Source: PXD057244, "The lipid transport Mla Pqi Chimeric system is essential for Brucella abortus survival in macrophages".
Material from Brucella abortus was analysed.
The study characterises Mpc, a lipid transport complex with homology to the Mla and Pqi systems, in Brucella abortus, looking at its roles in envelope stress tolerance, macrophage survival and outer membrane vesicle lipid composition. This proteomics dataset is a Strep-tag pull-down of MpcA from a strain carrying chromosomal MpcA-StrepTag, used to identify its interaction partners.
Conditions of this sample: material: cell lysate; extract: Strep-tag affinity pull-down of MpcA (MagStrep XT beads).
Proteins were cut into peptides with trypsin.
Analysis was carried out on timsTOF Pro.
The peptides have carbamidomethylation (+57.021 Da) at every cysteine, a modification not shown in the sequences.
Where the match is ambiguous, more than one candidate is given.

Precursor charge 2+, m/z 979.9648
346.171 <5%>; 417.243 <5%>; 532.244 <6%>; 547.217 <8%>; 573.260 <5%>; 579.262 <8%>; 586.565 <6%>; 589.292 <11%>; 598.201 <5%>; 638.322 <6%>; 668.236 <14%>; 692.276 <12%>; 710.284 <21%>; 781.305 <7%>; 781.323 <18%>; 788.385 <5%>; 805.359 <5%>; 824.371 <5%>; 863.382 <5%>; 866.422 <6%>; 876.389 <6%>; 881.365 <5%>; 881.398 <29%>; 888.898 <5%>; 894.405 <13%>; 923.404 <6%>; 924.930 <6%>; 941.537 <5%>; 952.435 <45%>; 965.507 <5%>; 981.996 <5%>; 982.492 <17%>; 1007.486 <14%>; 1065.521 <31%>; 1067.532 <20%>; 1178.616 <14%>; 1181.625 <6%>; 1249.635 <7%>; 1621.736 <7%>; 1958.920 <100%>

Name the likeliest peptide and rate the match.
1) LASDCYALLAYEDGLER	0.99

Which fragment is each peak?
1958.920 is parent, 952.435 is y8, 1065.521 is y9, 881.398 is y7, 710.284 is b6, 781.323 is b7, 1007.486 is b9, 1178.616 is y10, 894.405 is b8, 692.276 is b6-18, 589.292 is y5, 547.217 is b5, 1249.635 is y11, 876.389 is b8-18, 923.404 is y16(2+), 863.382 is y7-18, 417.243 is y3